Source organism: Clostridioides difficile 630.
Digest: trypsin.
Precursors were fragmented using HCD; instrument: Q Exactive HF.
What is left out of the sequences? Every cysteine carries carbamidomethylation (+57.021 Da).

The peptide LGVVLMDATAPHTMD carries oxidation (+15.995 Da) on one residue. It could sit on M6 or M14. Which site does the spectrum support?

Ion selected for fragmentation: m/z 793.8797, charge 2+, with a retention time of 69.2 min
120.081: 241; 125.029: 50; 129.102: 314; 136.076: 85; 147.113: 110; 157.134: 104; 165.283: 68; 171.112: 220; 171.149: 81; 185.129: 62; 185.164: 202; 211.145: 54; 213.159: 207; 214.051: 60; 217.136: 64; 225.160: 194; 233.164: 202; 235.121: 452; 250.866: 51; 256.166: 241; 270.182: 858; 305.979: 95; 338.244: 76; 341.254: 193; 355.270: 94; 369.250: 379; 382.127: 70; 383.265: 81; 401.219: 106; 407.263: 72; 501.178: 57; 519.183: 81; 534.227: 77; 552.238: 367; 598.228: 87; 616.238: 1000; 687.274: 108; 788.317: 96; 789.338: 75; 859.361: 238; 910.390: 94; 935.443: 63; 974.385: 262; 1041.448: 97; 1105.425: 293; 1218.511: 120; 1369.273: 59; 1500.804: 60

For y5 at 616.238, y8 at 859.361 and y9 at 974.385, M14 gives a match and placement on M6 gives none. It sits on M14: LGVVLMDATAPHTM(+15.99)D.

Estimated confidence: 99%
Fragment annotation: 382.13: y3, 519.18: y4, 616.24: y5, 687.27: y6, 788.32: y7, 859.36: y8, 974.39: y9, 1105.43: y10, 1218.51: y11, 171.11: b2, 270.18: b3, 369.25: b4, 501.18: y4-H2O, 552.24: y5-CH4SO, 598.23: y5-H2O, 910.39: y9-CH4SO, 341.25: a4, 185.16: internal-VL-CO, 213.16: internal-VL, 256.17: internal-GVV